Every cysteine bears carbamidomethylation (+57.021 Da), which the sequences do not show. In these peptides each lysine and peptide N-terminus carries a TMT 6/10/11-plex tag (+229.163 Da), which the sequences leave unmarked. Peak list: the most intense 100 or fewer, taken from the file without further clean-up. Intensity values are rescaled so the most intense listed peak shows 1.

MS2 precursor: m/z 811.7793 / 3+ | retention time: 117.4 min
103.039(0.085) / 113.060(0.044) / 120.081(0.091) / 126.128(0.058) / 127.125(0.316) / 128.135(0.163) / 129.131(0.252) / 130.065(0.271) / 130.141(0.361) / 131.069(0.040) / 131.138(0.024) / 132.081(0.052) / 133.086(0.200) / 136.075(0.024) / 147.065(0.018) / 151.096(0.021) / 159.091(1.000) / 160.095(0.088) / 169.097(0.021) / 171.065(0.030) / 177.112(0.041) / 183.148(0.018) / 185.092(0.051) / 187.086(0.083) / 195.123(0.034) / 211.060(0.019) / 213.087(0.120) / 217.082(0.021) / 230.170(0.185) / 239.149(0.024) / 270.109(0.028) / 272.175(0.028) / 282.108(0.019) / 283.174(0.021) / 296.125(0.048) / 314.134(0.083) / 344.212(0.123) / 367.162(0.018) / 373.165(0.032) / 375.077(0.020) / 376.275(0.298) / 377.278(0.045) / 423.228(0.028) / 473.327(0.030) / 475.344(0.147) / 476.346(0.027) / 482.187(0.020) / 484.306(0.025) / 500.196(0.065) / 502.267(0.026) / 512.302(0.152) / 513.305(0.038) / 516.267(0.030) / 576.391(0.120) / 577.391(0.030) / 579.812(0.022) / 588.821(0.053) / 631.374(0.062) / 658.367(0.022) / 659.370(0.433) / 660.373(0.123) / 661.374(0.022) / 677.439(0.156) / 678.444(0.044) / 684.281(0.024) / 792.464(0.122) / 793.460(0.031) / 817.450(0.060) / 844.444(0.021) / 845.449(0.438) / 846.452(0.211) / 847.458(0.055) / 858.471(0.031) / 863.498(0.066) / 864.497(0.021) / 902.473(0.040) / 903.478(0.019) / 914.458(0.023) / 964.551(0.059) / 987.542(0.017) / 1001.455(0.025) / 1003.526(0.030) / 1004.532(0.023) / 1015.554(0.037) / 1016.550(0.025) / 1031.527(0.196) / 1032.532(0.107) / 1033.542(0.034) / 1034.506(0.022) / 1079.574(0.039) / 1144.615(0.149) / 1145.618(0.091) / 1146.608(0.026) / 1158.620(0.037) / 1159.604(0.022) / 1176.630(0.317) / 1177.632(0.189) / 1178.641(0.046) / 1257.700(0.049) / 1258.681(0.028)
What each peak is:
120.081: imm. F
126.128: reporter
127.125: reporter
128.135: reporter
129.131: reporter
130.141: reporter
131.138: reporter
159.091: imm. W
160.095: imm. W+i
169.097: PA internal
185.092: PD-28 internal
213.087: PD internal
217.082: DT internal
230.170: cleaved tag
296.125: PDT-18 internal
314.134: PDT internal
344.212: b1
373.165: WW internal
376.275: y1
377.278: y1+i
475.344: y2
476.346: y2+i
484.306: a3
500.196: PDTAD internal
512.302: b3
513.305: b3+i
576.391: y3
577.391: y3+i
579.812: y9-18^2
588.821: y9^2
631.374: a4
659.370: b4
660.373: b4+i
661.374: b4+2i
677.439: y4
678.444: y4+i
792.464: y5
793.460: y5+i
817.450: a5
845.449: b5
846.452: b5+i
847.458: b5+2i
863.498: y6
864.497: y6+i
964.551: y7
1031.527: b6
1032.532: b6+i
1033.542: b6+2i
1079.574: y8
1144.615: b7
1145.618: b7+i
1158.620: y9-18
1159.604: y9-17
1176.630: y9
1177.632: y9+i
1178.641: y9+2i
1257.700: b8
Interpretation: NPAFWWLIPDTADTTVK
Conf.: 99%
Mods: only the fixed ones
Monoisotopic mass: 2432.3146 Da
Cleavages seen: 15 of 16
Taxon: Equus caballus
Observed mass: 2432.316 Da
Order not fixed by the main ion series: P2-A3

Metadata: The analysed material came from Equus caballus. The study asks how the salivary proteome of horses changes with acute abdominal disease, to find possible biomarkers. Saliva from diseased horses and healthy horses was labelled with TMT 6-plex and run in multiplexed sets, each containing a pooled internal standard. Experimental condition: material: saliva; mixed conditions: acute abdominal disease and healthy horses with pooled internal standard. Proteolytic enzyme: trypsin. Tandem mass spectra were obtained on Q Exactive Plus.